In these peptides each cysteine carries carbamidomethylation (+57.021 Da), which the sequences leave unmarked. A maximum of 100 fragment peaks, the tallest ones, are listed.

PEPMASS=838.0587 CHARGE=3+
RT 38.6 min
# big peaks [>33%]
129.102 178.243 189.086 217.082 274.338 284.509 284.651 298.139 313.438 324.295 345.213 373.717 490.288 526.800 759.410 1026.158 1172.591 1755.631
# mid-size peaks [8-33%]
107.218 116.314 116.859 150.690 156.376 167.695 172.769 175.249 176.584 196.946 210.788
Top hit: DTVDM[+15.9949]VNNFDDTLKEPAVM[+15.9949]PTK
Probability correct: 60%
Lower-ranked matches: none found
Measured neutral mass: 2511.154 Da
Fragment ions:
ion	m/z
y1-H2O	129.10
a2	189.09
b2	217.08
b3-H2O	298.14
y3	345.21
y7	759.41

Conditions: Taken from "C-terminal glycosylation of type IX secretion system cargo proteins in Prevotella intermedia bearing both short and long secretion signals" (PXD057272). Organism of origin: Prevotella intermedia ATCC 25611 = DSM 20706. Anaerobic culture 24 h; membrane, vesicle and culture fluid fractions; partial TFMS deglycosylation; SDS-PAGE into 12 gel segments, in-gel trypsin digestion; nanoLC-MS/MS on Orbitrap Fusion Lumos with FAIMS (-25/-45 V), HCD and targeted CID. The sample: strain: ATCC 25611; medium: brain-heart infusion and tryptic soy broth with hemin, vitamin K and cysteine; time: 24 h growth. Enzymatic digestion was performed using trypsin. Instrument for these spectra: Orbitrap Fusion Lumos.